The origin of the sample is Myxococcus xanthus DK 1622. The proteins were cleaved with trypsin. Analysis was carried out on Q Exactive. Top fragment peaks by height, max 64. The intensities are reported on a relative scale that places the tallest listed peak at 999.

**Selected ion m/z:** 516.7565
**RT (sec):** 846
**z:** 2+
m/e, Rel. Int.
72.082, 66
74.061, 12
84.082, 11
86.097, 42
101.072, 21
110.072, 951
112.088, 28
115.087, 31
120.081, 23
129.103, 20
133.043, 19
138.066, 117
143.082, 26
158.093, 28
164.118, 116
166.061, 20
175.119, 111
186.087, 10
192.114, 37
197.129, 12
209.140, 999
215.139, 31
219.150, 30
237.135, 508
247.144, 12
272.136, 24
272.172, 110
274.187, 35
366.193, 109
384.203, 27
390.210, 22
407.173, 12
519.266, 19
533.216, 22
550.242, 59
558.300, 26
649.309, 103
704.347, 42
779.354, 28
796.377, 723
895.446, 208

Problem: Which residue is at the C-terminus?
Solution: The residue is arginine (R).

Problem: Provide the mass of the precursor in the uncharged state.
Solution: By the relation M = (m/z − 1.00728) × 2, M is 1031.498 Da.

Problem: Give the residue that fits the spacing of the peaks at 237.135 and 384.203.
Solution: The interval measures 147.068 and matches phenylalanine (F), residue mass 147.068.

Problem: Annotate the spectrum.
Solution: 175.119 = y1, 390.210 = y3, 550.242 = y4, 649.309 = y5, 796.377 = y6, 895.446 = y7, 237.135 = b2, 384.203 = b3, 158.093 = y1-NH3, 272.136 = y2-NH3, 533.216 = y4-NH3, 779.354 = y6-NH3, 366.193 = b3-H2O, 209.140 = a2, 219.150 = internal VF-CO, 247.144 = internal VF, 407.173 = internal FVC(cam), 72.082 = imm V, 74.061 = imm T, 110.072 = imm H, 112.088 = imm R-NH3, 120.081 = imm F, 133.043 = imm C(cam)

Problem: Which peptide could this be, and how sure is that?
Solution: HVFVC(cam)TNR
Confidence: almost certain

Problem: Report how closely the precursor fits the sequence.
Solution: The calculated value is m/z 516.7558, and the resulting error is +1.3 ppm.